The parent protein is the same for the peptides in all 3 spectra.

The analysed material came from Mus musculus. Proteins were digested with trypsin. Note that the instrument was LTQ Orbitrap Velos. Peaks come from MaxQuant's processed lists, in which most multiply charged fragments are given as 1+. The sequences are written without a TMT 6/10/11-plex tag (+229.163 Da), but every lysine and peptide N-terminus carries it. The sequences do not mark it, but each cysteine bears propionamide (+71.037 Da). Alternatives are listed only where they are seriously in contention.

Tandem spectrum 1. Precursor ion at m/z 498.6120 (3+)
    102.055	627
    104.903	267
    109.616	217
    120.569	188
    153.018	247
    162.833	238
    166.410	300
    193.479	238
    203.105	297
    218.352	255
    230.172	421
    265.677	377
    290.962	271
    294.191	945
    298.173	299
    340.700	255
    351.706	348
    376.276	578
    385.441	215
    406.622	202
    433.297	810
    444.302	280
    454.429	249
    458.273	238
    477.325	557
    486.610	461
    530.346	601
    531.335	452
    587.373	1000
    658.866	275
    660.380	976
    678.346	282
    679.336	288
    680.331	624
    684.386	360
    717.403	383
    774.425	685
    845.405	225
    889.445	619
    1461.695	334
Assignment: ITSEGGDGATK - 0.99
Marked peaks:
m/z 102.055: imm. E
m/z 230.172: tag ion
m/z 265.677: y3-H2O++
m/z 294.191: y4-H2O++
m/z 351.706: y5-H2O++
m/z 376.276: y1
m/z 444.302: b2
m/z 477.325: y2
m/z 530.346: y3-H2O
m/z 531.335: b3
m/z 587.373: y4-H2O
m/z 660.380: b4
m/z 717.403: b5
m/z 774.425: b6
m/z 889.445: b7

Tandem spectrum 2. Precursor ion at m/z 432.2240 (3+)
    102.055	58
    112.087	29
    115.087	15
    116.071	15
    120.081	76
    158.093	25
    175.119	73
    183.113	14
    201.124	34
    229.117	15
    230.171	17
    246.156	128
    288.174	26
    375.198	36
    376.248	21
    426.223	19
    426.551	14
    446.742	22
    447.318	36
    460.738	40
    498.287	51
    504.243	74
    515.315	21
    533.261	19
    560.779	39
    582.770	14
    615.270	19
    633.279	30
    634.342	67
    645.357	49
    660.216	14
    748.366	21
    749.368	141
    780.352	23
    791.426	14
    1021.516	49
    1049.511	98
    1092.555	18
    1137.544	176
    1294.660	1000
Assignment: ERFEEEAR - 0.99
Marked peaks:
m/z 102.055: imm. E
m/z 112.087: imm. R-NH3
m/z 120.081: imm. F
m/z 158.093: y1-NH3
m/z 175.119: y1
m/z 230.171: tag ion
m/z 246.156: y2
m/z 375.198: y3
m/z 426.223: prec-H2O+++
m/z 426.551: prec-NH3+++
m/z 460.738: b5++
m/z 498.287: b2-NH3
m/z 504.243: y4
m/z 515.315: b2
m/z 560.779: b7++
m/z 615.270: y5-H2O
m/z 633.279: y5
m/z 645.357: b3-NH3
m/z 780.352: y6
m/z 791.426: b4
m/z 1021.516: a6
m/z 1049.511: b6
m/z 1294.660: prec

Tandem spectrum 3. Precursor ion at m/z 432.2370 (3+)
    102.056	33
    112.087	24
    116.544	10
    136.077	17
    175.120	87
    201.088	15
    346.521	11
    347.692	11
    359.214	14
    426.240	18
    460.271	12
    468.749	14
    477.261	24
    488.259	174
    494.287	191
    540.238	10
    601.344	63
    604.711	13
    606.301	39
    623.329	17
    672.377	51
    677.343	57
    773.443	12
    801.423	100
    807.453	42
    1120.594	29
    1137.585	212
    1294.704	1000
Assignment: EEIAEYRR - 0.99
Marked peaks:
m/z 102.056: imm. E
m/z 112.087: imm. R-NH3
m/z 136.077: imm. Y
m/z 175.120: y1
m/z 201.088: int(AE)
m/z 347.692: y5++
m/z 359.214: b1
m/z 426.240: prec-H2O+++
m/z 468.749: y7++
m/z 477.261: y3-NH3
m/z 488.259: b2
m/z 494.287: y3
m/z 601.344: b3
m/z 606.301: y4-NH3
m/z 623.329: y4
m/z 672.377: b4
m/z 677.343: y5-NH3
m/z 801.423: b5
m/z 807.453: y6
m/z 1120.594: b7
m/z 1294.704: prec

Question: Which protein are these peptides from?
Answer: Neurofilament medium polypeptide (Nefm, P08553).

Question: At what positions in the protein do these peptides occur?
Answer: ERFEEEAR (185-192), EEIAEYRR (313-320), ITSEGGDGATK (793-803).

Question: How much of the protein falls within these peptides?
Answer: Residues covered: 27; residues in the protein: 848; coverage: 3%.